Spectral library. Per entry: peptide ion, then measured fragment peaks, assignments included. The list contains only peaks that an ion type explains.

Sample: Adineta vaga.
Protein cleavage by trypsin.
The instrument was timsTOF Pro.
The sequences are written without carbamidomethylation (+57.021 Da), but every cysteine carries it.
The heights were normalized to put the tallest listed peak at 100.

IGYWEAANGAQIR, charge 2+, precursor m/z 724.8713
mz:334.179 height:10 assignment:b(3)
mz:407.174 height:11 assignment:GYW internal
mz:520.258 height:14 assignment:b(4)
mz:544.318 height:12 assignment:y(5)
mz:549.770 height:17 assignment:y(10)-17^2
mz:558.285 height:12 assignment:y(10)^2
mz:649.299 height:13 assignment:b(5)
mz:658.366 height:59 assignment:y(6)
mz:715.856 height:10 assignment:p-18^2
mz:729.402 height:82 assignment:y(7)
mz:800.438 height:100 assignment:y(8)
mz:929.478 height:89 assignment:y(9)
mz:1115.557 height:17 assignment:y(10)
mz:1116.561 height:20 assignment:y(10)+i
Estimated confidence: very strong, 99%